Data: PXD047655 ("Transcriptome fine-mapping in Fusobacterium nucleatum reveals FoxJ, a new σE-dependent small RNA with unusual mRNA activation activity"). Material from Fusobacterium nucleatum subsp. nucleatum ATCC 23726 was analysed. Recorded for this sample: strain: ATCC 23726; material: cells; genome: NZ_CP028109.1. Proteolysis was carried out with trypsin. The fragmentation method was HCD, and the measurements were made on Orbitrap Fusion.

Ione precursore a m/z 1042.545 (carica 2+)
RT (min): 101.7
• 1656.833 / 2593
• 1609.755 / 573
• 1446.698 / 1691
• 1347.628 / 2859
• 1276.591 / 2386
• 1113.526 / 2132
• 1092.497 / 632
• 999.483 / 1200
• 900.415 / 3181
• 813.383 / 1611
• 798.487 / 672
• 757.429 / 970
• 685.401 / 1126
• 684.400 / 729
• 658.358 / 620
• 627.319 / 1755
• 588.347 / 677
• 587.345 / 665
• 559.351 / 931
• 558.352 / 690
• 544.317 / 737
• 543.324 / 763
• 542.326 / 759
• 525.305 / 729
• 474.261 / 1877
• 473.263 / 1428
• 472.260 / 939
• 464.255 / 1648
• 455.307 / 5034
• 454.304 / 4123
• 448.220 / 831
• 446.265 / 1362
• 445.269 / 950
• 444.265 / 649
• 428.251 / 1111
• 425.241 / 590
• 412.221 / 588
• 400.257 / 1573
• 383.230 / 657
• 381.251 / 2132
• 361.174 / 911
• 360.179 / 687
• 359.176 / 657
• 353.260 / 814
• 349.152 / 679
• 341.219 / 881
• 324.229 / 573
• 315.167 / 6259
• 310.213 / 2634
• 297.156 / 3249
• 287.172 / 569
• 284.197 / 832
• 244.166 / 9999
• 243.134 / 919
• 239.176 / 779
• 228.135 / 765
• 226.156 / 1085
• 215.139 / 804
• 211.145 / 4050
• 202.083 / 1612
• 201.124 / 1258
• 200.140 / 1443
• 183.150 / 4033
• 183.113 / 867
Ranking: {"ISNLPIVAYNVSGEYSMVK": "99%"}
Theoretical neutral mass: 2083.0660 Da
Explained intensity: 45%
Cleavages seen: 13 of 18
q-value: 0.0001
From protein: Delta-aminolevulinic acid dehydratase (hemB, D5RD86)
Protein's organism: Fusobacterium nucleatum
Stretches of unproven order: I1-S2, G13-E14, S16-K19
Interpreted peaks: b2-H2O 183.113, b2 201.124, internal-IVA 284.197, a3 287.172, b3-H2O 297.156, internal-PIV 310.213, b3 315.167, internal-LPI 324.229, internal-AYN 349.152, internal-PIVA 381.251, a4 400.257, internal-SNLP 412.221, b4 428.251, internal-VAYN 448.220, y4 464.255, b5 525.305, internal-PIVAY 544.317, y5 627.319, internal-PIVAYN 658.358, y7 813.383, y8 900.415, y9 999.483, y10 1113.526, y11 1276.591, y12 1347.628, y13 1446.698, y15 1656.833